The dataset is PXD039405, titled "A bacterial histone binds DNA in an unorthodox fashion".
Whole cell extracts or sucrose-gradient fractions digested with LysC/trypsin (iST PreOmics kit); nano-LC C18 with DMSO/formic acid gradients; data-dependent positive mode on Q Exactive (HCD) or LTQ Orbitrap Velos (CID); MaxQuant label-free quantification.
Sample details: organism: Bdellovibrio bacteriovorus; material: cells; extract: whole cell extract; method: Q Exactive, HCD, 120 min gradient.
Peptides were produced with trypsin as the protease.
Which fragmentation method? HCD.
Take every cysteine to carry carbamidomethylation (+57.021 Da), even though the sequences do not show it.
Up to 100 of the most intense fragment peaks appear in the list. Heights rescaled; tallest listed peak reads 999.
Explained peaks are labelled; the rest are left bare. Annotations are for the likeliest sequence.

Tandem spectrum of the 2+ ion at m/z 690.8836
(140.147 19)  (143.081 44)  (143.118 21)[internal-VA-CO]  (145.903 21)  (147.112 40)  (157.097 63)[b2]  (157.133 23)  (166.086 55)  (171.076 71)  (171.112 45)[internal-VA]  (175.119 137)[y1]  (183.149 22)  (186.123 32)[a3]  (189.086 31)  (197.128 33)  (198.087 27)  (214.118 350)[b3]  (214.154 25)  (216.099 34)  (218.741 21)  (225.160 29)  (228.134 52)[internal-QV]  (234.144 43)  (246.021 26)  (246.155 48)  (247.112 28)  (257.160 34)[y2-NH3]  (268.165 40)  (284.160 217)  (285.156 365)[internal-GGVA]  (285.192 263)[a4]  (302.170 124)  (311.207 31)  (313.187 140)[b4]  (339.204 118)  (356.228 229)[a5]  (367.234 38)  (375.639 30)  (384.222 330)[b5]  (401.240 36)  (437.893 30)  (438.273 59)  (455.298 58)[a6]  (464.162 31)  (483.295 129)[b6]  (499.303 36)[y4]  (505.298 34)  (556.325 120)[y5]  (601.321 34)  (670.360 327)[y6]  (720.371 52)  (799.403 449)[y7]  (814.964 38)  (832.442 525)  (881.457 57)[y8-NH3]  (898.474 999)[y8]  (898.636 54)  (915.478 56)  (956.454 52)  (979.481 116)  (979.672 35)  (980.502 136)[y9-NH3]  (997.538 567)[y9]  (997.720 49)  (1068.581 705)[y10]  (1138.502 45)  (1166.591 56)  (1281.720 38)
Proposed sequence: VGGVAVVENGPQVR (confidence 99%)
Calculated mass: 1379.7521 Da | Mass error: +0.4 ppm | Share of listed intensity explained: 69% | Backbone bonds with an ion: 10 of 13 | Taxon: Bdellovibrio bacteriovorus
Probable co-eluting peptide: STIVM[Oxidation]PETASISK (2+), giving y1 (147.112) | b2 (189.086) | y2 (234.144) | b3 (302.170) | b4 (401.240) | y5 (505.298) | y8 (832.442) | y9 (979.481)